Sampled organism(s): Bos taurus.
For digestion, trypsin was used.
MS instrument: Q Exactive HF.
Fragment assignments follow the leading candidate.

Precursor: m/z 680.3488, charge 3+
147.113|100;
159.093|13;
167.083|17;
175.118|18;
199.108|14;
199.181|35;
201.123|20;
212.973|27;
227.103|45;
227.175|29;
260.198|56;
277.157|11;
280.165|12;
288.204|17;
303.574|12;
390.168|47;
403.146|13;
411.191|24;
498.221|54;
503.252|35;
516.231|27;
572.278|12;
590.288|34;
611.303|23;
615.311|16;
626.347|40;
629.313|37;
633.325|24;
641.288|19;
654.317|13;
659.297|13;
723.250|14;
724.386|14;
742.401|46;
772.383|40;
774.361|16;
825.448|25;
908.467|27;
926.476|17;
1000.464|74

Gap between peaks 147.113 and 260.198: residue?
Gap: 113.085 | Match: leucine or isoleucine (L/I) | Residue mass: 113.084

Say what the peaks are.
- 147.113: y1 +K
- 260.198: y2 +L
- 411.191: y3 +C[Trioxidation]
- 498.221: y4 +S
- 611.303: y5 +I
- 774.361: y6 +Y
- 1000.464: y8 +PE
- 227.175: b2 +IL
- 742.401: b7
- 926.476: b9 +PS
- 724.386: b7-18
- 908.467: b9-18
- 199.181: a2
- 199.108: internal-EP-28
- 201.123: internal-SI
- 227.103: internal-EP
- 277.157: internal-YI
- 390.168: internal-PEY
- 403.146: internal-DTGE
- 503.252: internal-IPEY

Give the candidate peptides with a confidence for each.
ILIDTGEPSIPEYISC[Trioxidation]LK, 0.90

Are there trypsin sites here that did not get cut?
No.

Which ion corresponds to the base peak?
Ion: y1. m/z: 147.113. Corresponds to the last residue (K), charge 1+.